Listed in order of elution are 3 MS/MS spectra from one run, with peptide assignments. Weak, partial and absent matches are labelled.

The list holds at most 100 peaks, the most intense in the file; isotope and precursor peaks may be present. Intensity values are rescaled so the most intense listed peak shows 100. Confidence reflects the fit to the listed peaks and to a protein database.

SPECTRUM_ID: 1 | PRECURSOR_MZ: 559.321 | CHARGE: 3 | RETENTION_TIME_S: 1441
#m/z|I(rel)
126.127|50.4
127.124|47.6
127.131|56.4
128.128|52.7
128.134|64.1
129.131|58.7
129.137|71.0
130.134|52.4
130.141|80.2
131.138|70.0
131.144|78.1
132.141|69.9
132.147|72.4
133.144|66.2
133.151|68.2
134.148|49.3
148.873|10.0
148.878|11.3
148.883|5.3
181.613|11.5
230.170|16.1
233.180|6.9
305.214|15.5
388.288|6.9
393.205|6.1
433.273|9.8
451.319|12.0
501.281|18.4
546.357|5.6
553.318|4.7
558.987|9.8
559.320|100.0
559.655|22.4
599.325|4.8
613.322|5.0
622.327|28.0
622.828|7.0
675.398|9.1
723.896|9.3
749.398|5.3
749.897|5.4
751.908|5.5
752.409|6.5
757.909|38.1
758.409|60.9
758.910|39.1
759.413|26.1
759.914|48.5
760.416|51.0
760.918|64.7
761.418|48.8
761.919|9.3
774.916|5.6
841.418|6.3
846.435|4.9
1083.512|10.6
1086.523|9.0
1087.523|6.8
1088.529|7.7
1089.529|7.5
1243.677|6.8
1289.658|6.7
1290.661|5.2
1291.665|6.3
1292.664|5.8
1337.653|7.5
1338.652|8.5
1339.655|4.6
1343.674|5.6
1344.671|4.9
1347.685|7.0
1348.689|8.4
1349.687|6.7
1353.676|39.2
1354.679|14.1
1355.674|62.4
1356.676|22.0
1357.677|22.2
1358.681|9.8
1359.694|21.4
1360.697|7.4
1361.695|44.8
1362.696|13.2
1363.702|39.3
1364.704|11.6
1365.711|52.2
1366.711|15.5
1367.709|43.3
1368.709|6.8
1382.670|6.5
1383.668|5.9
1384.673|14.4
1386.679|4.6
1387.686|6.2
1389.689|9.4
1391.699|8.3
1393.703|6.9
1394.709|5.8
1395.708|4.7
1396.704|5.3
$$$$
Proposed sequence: [TMTpro]-QLETLGQEK[TMTpro] + a sodium ion in place of a proton (+21.982 Da) (site open) (confidence 30%)
Measured neutral mass: 1674.941 Da
Labelled peaks: 451.319 y(1), 501.281 y(6)(2+), 1243.677 y(8), 433.273 b(1), 546.357 b(2), 675.398 b(3), 553.318 prec-H2O(3+), 559.320 prec(3+), 305.214 cleaved tag, 126.127 reporter, 127.124 reporter, 127.131 reporter, 128.128 reporter, 128.134 reporter, 129.131 reporter, 129.137 reporter, 130.134 reporter, 130.141 reporter, 131.138 reporter, 131.144 reporter, 132.141 reporter, 132.147 reporter, 133.144 reporter, 133.151 reporter, 134.148 reporter, 559.655 prec(3+) 13C

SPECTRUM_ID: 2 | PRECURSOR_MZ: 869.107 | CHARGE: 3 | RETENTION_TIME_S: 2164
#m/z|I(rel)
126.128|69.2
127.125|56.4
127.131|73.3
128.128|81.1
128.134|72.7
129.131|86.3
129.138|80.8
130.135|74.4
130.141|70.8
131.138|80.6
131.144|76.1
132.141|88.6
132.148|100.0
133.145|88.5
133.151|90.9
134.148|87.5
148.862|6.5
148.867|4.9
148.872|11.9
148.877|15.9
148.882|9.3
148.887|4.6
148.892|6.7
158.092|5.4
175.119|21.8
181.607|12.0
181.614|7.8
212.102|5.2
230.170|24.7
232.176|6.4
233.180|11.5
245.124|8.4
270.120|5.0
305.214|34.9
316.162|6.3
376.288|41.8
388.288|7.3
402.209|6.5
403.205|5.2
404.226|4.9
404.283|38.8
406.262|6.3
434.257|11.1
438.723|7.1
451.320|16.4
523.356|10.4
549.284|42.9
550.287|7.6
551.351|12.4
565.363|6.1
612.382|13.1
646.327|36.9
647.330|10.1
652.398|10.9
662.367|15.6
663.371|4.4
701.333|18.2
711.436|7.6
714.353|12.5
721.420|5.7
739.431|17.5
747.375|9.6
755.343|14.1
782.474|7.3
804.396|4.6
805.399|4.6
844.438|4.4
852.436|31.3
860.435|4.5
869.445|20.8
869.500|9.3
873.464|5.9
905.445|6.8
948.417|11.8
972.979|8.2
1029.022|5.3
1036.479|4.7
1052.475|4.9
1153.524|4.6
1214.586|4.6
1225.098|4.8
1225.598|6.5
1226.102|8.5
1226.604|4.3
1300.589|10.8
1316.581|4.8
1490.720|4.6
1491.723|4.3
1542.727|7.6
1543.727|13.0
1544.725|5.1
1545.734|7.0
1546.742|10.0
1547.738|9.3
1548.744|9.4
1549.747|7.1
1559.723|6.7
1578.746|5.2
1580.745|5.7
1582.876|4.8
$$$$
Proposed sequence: [TMTpro]-EDLPNLESSEETEQINK[TMTpro] and a sodium ion in place of a proton (+21.982 Da), position not fixed by the fragments (confidence 40%)
Measured neutral mass: 2604.299 Da
Labelled peaks: 451.320 y(1), 565.363 y(2), 1490.720 y(10), 1029.022 y(15)(2+), 434.257 b(1), 549.284 b(2), 662.367 b(3), 873.464 b(5), 406.262 a(1), 305.214 cleaved tag, 126.128 reporter, 127.125 reporter, 127.131 reporter, 128.128 reporter, 128.134 reporter, 129.131 reporter, 129.138 reporter, 130.135 reporter, 130.141 reporter, 131.138 reporter, 131.144 reporter, 132.141 reporter, 132.148 reporter, 133.145 reporter, 133.151 reporter, 134.148 reporter, 550.287 b(2) 13C, 663.371 b(3) 13C, 1491.723 y(10) 13C

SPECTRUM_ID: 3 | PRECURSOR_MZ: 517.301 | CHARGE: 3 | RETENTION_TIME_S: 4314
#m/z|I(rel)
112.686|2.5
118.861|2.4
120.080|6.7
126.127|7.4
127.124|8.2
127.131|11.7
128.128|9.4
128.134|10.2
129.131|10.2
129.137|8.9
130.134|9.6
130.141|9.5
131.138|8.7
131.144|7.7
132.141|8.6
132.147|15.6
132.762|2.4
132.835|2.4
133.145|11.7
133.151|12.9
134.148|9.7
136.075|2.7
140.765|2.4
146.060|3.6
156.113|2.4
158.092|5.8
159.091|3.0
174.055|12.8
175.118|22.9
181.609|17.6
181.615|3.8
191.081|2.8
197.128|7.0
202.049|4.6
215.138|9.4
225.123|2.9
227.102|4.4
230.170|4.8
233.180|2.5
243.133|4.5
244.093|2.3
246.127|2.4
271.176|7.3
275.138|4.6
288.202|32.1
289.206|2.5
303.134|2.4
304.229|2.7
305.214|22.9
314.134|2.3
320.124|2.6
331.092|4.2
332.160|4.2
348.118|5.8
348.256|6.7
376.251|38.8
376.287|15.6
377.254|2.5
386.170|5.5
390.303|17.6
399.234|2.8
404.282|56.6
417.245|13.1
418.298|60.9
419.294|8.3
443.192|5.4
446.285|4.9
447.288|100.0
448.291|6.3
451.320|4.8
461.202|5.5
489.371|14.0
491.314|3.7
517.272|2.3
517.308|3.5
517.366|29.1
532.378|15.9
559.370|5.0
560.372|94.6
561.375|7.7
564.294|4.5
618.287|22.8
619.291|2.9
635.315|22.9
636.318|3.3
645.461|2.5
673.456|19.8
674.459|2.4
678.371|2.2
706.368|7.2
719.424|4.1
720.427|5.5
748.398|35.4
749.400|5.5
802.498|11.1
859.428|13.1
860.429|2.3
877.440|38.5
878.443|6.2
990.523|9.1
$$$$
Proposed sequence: [TMTpro]-AALLELW[Dioxidation]ELR (confidence 90%)
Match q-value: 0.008 | Source protein: Spectrin alpha chain, non-erythrocytic 1 (SPTAN1, Q13813) | Measured neutral mass: 1548.881 Da
Labelled peaks: 175.118 y(1), 288.202 y(2), 417.245 y(3), 635.315 y(4), 748.398 y(5), 877.440 y(6), 990.523 y(7), 376.251 b(1), 447.288 b(2), 560.372 b(3), 673.456 b(4), 802.498 b(5), 158.092 y(1)-NH3, 271.176 y(2)-NH3, 399.234 y(3)-H2O, 618.287 y(4)-NH3, 859.428 y(6)-H2O, 348.256 a(1), 419.294 a(2), 532.378 a(3), 645.461 a(4), 215.138 LE-CO internal, 225.123 LE-H2O internal, 243.133 LE internal, 320.124 W[Dioxidation]E-CO internal, 332.160 LW[Dioxidation] internal, 348.118 W[Dioxidation]E internal, 443.192 ELW[Dioxidation]-H2O internal, 461.202 ELW[Dioxidation] internal, 159.091 immonium W, 305.214 cleaved tag, 126.127 reporter, 127.124 reporter, 127.131 reporter, 128.128 reporter, 128.134 reporter, 129.131 reporter, 129.137 reporter, 130.134 reporter, 130.141 reporter, 131.138 reporter, 131.144 reporter, 132.141 reporter, 132.147 reporter, 133.145 reporter, 133.151 reporter, 134.148 reporter, 289.206 y(2) 13C, 377.254 b(1) 13C, 448.291 b(2) 13C, 561.375 b(3) 13C, 619.291 y(4)-NH3 13C, 636.318 y(4) 13C, 674.459 b(4) 13C, 749.400 y(5) 13C, 860.429 y(6)-H2O 13C, 878.443 y(6) 13C

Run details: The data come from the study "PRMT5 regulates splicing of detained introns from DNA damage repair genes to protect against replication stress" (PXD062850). Species: Homo sapiens. The study asks why Merkel cell carcinoma cells are sensitive to PRMT5 inhibition. Cells were treated with a PRMT5 inhibitor for 4, 8 or 12 days and profiled by multiplexed TMT proteomics, alongside CRISPR screening and transcriptome analysis of detained intron splicing. Conditions of this sample: material: Merkel cell carcinoma cells. The digest was prepared with trypsin. Spectra were acquired by HCD fragmentation; the instrument was Orbitrap Eclipse.